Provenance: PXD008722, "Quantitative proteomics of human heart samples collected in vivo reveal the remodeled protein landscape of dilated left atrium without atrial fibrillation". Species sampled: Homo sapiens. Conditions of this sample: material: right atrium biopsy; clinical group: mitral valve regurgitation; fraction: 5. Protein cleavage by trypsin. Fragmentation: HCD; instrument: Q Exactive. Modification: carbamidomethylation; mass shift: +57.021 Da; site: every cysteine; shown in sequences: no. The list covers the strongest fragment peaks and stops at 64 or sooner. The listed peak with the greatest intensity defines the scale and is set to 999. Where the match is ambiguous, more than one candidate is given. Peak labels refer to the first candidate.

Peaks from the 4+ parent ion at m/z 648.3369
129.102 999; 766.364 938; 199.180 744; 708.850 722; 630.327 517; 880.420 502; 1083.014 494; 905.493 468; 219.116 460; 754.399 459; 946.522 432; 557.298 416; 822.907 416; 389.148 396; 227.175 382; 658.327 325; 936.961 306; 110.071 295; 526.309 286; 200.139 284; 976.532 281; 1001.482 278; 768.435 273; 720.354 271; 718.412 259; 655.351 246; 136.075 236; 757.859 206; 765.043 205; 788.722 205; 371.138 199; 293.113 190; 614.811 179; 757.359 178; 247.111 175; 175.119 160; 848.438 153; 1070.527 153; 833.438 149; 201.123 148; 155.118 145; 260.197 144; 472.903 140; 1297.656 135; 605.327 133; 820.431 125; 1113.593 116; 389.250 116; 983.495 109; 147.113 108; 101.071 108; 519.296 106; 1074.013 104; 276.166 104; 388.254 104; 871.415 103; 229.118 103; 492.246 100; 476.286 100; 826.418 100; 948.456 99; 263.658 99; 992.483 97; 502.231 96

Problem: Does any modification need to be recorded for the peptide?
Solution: Negative.

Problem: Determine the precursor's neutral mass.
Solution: Neutral mass: 2589.318 Da; formula: (m/z − 1.00728) × 4.

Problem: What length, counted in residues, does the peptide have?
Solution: A total of 22 residues.

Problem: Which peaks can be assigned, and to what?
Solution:
110.071 immonium H
136.075 immonium Y
175.119 y1
199.180 a2
200.139 AK internal
201.123 ID-CO internal
227.175 b2
229.118 ID internal
263.658 y4 2+
276.166 y2
293.113 YE internal
389.250 y3
472.903 y12 3+
476.286 LAKY internal
492.246 AKYE internal
526.309 y4
557.298 y9 2+
614.811 y10 2+
655.351 y5
658.327 y11 2+
708.850 y12 2+
718.412 b6
757.359 y13-H2O 2+
757.859 y13-NH3 2+
765.043 y19 3+
766.364 y13 2+
768.435 y6
788.722 y20 3+
822.907 y14 2+
826.418 y21 3+
871.415 y15-H2O 2+
880.420 y15 2+
905.493 y7
936.961 y16 2+
946.522 b8
976.532 y8
992.483 y17-H2O 2+
1001.482 y17 2+
1074.013 y18-H2O 2+
1083.014 y18 2+
1113.593 y9

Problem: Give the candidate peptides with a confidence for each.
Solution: {"ILAKYEIDLDTSDHAHLEHITR": "99%"}